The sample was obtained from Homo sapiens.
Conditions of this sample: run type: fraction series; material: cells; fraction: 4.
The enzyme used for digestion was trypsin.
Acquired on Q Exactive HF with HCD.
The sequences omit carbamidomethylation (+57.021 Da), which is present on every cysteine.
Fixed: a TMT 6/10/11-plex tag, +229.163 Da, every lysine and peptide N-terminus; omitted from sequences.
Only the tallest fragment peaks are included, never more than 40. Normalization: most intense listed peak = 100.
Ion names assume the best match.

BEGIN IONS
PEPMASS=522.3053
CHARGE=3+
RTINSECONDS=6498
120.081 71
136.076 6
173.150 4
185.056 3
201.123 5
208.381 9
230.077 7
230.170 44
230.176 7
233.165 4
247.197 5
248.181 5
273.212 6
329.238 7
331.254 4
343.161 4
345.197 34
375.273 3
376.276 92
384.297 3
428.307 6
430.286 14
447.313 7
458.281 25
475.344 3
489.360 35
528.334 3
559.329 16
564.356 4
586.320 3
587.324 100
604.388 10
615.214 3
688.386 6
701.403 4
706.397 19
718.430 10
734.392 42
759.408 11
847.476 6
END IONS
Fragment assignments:
y1 376.276
y2 489.360
y3 604.388
y4 718.430
b1 345.197
b2 458.281
b3 587.324
b4 734.392
b5 847.476
y4-NH3 701.403
a2 430.286
a3 559.329
a4 706.397
ND internal 230.077
LND internal 343.161
F immonium 120.081
whole tag 230.170
Peptide matches: {"DIEFLNDIK": "confident, 99%"}
Modifications: only the fixed ones; Precursor mass error: +1.7 ppm; Matched intensity: 82%; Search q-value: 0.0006; Measured neutral mass: 1563.894 Da